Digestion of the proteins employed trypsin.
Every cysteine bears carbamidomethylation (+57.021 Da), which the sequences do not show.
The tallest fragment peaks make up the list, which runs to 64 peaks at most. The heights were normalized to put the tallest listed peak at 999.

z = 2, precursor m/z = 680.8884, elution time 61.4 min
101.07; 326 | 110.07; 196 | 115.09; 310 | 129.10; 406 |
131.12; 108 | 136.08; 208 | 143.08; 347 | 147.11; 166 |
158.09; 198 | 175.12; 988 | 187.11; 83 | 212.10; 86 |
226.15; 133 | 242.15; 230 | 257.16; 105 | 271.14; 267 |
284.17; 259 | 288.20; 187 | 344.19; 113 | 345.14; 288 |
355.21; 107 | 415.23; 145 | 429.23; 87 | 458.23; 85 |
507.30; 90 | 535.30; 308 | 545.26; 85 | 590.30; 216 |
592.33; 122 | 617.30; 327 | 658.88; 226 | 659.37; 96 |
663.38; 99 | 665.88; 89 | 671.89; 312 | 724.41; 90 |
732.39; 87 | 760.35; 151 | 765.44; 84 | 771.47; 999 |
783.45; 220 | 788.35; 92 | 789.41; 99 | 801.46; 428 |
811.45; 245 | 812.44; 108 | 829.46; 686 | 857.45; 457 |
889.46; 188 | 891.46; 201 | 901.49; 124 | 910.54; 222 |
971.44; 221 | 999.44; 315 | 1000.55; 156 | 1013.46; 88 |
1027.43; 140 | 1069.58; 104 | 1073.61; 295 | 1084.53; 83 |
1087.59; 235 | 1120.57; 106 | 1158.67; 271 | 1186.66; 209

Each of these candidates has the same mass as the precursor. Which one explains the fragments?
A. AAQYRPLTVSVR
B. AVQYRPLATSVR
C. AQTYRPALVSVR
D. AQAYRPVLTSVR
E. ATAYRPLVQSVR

Pick A, AAQYRPLTVSVR. Per candidate, the matched b and y ions number 9 for A, 4 for B, 5 for C, 7 for D and 4 for E.

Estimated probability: 0.99
Fragment annotation:
175.12 y1
771.47 y7
143.08 b2
271.14 b3
590.30 b5
901.49 b8
1000.55 b9
1087.59 b10
1186.66 b11
158.09 y1-NH3
257.16 y2-NH3
344.19 y3-NH3
910.54 y8-NH3
1073.61 y9-NH3
1069.58 b10-H2O
535.30 b10-H2O++
115.09 a2
1158.67 a11
671.89 prec-H2O++
187.11 VS internal
101.07 immonium Q
136.08 immonium Y